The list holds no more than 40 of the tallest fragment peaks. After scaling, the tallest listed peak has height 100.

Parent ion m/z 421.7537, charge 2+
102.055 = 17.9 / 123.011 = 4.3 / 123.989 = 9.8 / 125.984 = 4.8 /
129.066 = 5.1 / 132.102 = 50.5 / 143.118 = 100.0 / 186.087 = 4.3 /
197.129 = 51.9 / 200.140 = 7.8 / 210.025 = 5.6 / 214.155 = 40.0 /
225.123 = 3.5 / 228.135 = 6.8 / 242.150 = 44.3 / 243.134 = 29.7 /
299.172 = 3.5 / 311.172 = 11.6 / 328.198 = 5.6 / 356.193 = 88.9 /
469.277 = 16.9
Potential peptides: {"[Carbamidomethyl]-LANLIEI": "about even"}
Precursor neutral mass: 841.493 Da
Identified fragments:
- 132.10: y1
- 242.15: b2
- 356.19: b3
- 469.28: b4
- 243.13: y2-H2O
- 143.12: a1
- 214.16: a2
- 328.20: a3
- 186.09: int(AN)
- 200.14: int(NL-CO)
- 228.14: int(NL)
- 299.17: int(ANL)
- 102.06: immonium E

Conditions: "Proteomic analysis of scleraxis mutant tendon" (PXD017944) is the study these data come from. The sample was prepared from Mus musculus. Recorded for this sample: material: plantaris tendon; genotype: wild type; treatment: mechanical overload; time: 14 days overload; extract: 4 M guanidine-HCl soluble fraction. The peptides result from digestion with trypsin. Analysis was carried out on Q Exactive.